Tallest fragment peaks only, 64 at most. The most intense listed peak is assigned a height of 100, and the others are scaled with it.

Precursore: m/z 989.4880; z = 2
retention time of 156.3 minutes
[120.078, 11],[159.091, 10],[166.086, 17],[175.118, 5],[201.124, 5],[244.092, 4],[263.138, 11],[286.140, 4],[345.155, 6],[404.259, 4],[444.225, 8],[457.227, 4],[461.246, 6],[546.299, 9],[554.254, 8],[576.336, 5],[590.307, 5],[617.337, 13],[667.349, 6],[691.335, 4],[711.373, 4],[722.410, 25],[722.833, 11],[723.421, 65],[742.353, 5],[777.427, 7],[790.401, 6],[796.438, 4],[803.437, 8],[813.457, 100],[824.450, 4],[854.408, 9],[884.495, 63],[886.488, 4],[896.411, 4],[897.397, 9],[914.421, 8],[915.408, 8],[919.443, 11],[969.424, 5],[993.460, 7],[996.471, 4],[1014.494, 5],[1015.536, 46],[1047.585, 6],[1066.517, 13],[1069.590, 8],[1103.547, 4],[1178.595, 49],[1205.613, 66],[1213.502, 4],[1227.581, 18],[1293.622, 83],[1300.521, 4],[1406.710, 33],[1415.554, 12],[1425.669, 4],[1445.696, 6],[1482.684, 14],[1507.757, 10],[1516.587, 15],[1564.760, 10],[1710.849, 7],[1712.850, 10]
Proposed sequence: GLDQGTIDYMAPVAGNTVR
How sure: almost certain
Mods: none; Calculated monoisotopic mass: 1976.9626 Da; Share of listed intensity explained: 46%; Bonds covered: 11 of 18; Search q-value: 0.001; Neutral mass: 1976.961 Da
Annotated peaks:
y1 175.118
internal-TV 201.124
internal-DQ 244.092
b3 286.140
y5 546.299
b6-18 554.254
y6 617.337
y8-17 796.438
y8 813.457
y9 884.495
y10 1015.536
y11 1178.595
y12 1293.622
y13 1406.710
y14 1507.757

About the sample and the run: The sample is from Schaalia odontolytica. Sample details: material: cell wall; medium: brain heart infusion (BHI) broth; time: 24 h growth; extract: mutanolysin-released cell wall proteins. Digestion protease: trypsin. Instrument | Orbitrap Fusion.